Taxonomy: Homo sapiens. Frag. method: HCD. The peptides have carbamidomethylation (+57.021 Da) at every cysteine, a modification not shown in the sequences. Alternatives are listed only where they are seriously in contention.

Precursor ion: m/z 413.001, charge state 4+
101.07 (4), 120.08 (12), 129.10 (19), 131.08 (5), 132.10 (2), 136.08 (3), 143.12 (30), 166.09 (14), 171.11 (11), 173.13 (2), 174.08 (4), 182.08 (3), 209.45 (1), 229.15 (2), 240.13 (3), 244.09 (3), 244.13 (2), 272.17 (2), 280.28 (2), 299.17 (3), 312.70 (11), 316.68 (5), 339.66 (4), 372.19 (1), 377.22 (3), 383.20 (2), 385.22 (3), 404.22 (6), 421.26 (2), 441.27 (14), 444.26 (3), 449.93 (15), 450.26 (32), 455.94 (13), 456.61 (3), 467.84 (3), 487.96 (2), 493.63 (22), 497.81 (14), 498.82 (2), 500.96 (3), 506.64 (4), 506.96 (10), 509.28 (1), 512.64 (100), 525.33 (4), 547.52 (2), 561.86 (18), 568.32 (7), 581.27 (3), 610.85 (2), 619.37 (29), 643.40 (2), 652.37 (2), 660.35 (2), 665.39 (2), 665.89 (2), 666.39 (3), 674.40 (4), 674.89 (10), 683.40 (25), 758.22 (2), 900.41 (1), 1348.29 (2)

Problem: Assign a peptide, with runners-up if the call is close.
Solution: LGLQDKIKEVPRPR
Chance of being right: 0.99

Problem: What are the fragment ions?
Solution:
101.07	Q immonium
143.12	a2
171.11	b2
244.09	internal-QD
244.13	internal-DK
272.17	y2
299.17	internal-GLQ
312.70	y5++
372.19	internal-QDK
377.22	y6++
441.27	y7++
455.94	y11+++
493.63	y12+++
497.81	y8++
509.28	b5-H2O
512.64	y13+++
525.33	y4
561.86	y9++
610.85	y10-NH3++
619.37	y10++
674.40	y11-H2O++
674.89	y11-NH3++
683.40	y11++